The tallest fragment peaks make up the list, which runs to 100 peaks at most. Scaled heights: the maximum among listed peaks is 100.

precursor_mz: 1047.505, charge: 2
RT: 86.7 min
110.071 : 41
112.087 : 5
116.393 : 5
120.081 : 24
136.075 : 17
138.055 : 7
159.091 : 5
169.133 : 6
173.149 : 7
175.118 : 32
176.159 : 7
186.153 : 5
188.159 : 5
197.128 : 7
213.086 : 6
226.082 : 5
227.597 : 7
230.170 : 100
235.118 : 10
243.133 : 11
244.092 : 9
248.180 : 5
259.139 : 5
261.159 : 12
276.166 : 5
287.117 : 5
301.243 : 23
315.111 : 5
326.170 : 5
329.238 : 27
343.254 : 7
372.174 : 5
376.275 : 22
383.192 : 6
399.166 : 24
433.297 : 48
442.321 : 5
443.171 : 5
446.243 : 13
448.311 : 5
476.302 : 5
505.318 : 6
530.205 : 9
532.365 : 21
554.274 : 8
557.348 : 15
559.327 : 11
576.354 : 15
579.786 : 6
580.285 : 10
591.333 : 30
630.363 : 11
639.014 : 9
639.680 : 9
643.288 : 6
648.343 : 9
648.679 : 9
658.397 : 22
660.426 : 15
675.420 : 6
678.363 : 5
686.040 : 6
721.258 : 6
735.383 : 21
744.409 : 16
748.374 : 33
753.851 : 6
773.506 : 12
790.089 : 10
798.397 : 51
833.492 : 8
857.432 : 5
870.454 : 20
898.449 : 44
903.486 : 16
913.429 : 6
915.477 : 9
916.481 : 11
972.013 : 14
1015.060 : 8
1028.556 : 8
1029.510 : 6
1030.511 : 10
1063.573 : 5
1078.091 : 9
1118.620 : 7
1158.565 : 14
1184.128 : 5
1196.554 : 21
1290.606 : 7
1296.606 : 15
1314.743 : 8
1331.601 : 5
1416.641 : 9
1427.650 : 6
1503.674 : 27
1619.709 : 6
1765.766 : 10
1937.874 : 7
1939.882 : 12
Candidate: (+229.16)-VFDSGYPWDMIFMTR, probability 99%
Share of listed intensity explained: 44% | Bond coverage: 12 of 14 | Organism: Mus musculus | Precursor neutral mass: 2092.995 Da | Order not shown by the fragments: P7-W8, F12-M13
Fragment ions: y1 175.118 | y2 276.166 | y4 554.274 | y6 798.397 | y7 913.429 | y9 1196.554 | y11 1416.641 | y12 1503.674 | y14 1765.766 | b1 329.238 | b2 476.302 | b3 591.333 | b4 678.363 | b5 735.383 | b6 898.449 | b9 1296.606 | b10 1427.650 | y2-NH3 259.139 | a1 301.243 | a2 448.311 | a6 870.454 | internal PWD 399.166 | internal PWDM 530.205 | internal PWDMI 643.288 | imm(R-NH3) 112.087 | imm(F) 120.081 | imm(Y) 136.075 | imm(W) 159.091 | tag ion 230.170

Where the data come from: The sample analysed here came from Mus musculus. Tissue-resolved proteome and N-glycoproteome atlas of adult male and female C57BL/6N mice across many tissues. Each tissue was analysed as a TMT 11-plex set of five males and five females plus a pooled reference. Tissue lysis in RIPA, acetone precipitation, trypsin digestion, TMT11plex labelling, ZIC-HILIC glycopeptide enrichment; Vanquish Neo nanoLC, Orbitrap Exploris 240, DDA stepped HCD. Sample details: strain: C57BL/6N; sex: male and female mixed in TMT set. Digestion: trypsin. MS/MS on Orbitrap Exploris 240, fragmentation by HCD.